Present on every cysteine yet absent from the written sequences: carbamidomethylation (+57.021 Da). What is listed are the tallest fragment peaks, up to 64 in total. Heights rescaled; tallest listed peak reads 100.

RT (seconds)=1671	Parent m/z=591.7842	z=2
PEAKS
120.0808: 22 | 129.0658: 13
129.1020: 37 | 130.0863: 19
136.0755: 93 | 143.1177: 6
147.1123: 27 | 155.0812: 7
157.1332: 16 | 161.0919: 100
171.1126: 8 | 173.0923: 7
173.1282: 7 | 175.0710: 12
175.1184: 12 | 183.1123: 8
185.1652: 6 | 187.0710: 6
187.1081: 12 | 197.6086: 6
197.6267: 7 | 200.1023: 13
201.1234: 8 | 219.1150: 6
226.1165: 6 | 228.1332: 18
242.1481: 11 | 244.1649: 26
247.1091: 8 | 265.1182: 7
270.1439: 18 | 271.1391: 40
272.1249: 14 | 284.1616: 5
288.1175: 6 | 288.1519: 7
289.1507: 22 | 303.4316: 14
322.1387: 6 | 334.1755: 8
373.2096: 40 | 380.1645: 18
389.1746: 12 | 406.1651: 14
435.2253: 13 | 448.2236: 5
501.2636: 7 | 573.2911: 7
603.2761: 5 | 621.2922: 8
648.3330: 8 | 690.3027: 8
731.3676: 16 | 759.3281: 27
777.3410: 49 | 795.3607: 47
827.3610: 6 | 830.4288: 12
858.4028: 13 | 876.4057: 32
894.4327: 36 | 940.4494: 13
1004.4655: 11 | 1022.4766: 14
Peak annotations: 161.0919 (y2), 136.0755 (immonium Y), 777.3410 (b8-H2O), 795.3607 (b8), 271.1391 (y3-H2O), 894.4327 (b9), 876.4057 (b9-H2O), 289.1507 (y3), 228.1332 (internal-VQ), 272.1249 (y3-NH3), 1022.4766 (b10), 435.2253 (b4), 200.1023 (internal-QA), 175.0710 (internal-SS), 187.1081 (internal-SV), 1004.4655 (b10-H2O), 171.1126 (b2), 621.2922 (b6), 334.1755 (b3), 247.1091 (internal-YT-H2O), 690.3027 (b7-H2O), 265.1182 (internal-YT), 187.0710 (internal-GE), 322.1387 (internal-GYT), 288.1175 (internal-TGE), 143.1177 (a2), 603.2761 (b6-H2O)
Assignment: LGYTGESSVQAA
Posterior probability: 0.99
Next best: none found
PTMs: none
Molecular formula: C50H79N13O20
Intensity explained: 55%
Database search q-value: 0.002
Residues the ladder does not order: L1-G2, G5-E6

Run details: The digesting enzyme was trypsin. The experiment used HCD for fragmentation.